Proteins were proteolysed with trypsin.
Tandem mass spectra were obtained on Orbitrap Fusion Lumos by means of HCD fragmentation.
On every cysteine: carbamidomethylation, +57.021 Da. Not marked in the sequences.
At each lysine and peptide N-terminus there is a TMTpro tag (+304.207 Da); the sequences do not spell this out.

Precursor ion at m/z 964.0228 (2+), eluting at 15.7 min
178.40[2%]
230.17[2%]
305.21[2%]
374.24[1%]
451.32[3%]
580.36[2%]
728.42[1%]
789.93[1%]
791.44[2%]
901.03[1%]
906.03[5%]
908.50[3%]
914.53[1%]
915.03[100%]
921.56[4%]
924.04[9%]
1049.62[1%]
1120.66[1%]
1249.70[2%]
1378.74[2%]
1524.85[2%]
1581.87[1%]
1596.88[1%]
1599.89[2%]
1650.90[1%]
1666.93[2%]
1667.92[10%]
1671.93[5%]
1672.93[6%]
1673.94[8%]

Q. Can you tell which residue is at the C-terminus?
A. The residue is lysine (K).

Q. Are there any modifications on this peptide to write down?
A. Yes, report phosphorylation on S1.

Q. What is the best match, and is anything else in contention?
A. S(+79.97)KDQAEEK
How sure: near certain, 99%

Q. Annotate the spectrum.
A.
y1	451.32
y2	580.36
y5	908.50
y7++	728.42
b3-H3PO4	921.56
b4-H3PO4	1049.62
b5-H3PO4	1120.66
b6-H3PO4	1249.70
b7-H3PO4	1378.74
parent-H3PO4++	915.03
tag ion	305.21

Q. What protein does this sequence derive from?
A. Serine/arginine-rich splicing factor 4 (SRSF4, Q08170), residues 269 to 276.

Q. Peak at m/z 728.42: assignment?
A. m/z 728.42 is labelled y7++, which refers to the last 7 residues (KDQAEEK), charge 2+.

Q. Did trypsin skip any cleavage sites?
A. Yes, 1: after K2.

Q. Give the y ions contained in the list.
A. y1, y2, y5 and y7.